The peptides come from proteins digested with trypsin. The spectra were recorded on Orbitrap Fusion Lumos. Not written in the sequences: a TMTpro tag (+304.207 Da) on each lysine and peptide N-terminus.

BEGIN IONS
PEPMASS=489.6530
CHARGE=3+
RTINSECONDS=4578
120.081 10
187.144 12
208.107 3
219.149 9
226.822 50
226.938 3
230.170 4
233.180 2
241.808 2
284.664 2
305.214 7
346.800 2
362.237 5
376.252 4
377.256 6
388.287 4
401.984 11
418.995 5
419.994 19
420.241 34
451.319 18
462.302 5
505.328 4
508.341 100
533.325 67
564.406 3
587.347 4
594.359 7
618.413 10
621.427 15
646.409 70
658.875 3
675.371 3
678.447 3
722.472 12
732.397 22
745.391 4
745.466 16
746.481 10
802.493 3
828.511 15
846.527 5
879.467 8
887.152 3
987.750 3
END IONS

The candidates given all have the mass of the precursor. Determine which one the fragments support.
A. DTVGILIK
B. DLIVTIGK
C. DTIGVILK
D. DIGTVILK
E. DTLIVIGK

Pick B, DLIVTIGK. How many b and y ions does each candidate match? 3 for A, 8 for B, 3 for C, 4 for D and 5 for E.

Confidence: near certain
Peak identities: intact tag (305.214), b1 (420.241), y1 (451.319), a2 (505.328), y2 (508.341), b2 (533.325), a3 (618.413), y3 (621.427), b3 (646.409), y4 (722.472), b5-H2O (828.511), b5 (846.527)